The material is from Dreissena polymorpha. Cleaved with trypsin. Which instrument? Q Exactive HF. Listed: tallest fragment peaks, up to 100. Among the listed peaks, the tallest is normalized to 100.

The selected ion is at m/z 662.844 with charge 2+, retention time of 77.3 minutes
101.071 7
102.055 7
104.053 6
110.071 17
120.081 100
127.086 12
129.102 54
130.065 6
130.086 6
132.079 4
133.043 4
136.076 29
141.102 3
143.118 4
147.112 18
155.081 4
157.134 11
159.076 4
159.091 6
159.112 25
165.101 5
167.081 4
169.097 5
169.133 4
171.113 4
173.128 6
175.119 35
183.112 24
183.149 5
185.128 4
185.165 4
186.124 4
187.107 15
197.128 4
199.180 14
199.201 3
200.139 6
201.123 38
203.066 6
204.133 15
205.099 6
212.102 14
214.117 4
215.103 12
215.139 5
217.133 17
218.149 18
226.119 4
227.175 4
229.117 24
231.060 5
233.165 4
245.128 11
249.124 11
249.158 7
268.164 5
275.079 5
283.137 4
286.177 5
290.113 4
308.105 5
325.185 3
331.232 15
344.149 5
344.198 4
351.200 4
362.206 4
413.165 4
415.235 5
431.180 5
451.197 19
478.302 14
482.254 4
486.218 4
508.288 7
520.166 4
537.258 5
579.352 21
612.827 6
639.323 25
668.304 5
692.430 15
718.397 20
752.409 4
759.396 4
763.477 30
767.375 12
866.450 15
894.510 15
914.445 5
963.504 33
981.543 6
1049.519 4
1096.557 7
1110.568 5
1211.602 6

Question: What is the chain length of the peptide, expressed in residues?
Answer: Length: 12 residues.

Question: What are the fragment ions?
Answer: 147.112 y1, 218.149 y2, 331.232 y3, 478.302 y4, 579.352 y5, 692.430 y6, 763.477 y7, 894.510 y8, 981.543 y9, 1096.557 y10, 1211.602 y11, 229.117 b2, 344.149 b3, 431.180 b4, 129.102 y1-H2O, 130.086 y1-NH3, 200.139 y2-H2O, 413.165 b4-H2O, 201.123 a2, 268.164 AIT-H2O internal, 286.177 AIT internal, 344.198 ITF-H2O internal, 362.206 ITF internal, 104.053 immonium M, 120.081 immonium F

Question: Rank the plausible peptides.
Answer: LDDSMAITFLAK (99%)

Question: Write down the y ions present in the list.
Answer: y1, y2, y3, y4, y5, y6, y7, y8, y9, y10 and y11.

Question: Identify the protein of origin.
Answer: Guanine nucleotide exchange factor VAV2 (DPMN_146761, A0A9D4F6F7), residues 371 to 382.

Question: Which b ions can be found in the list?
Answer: b2, b3 and b4.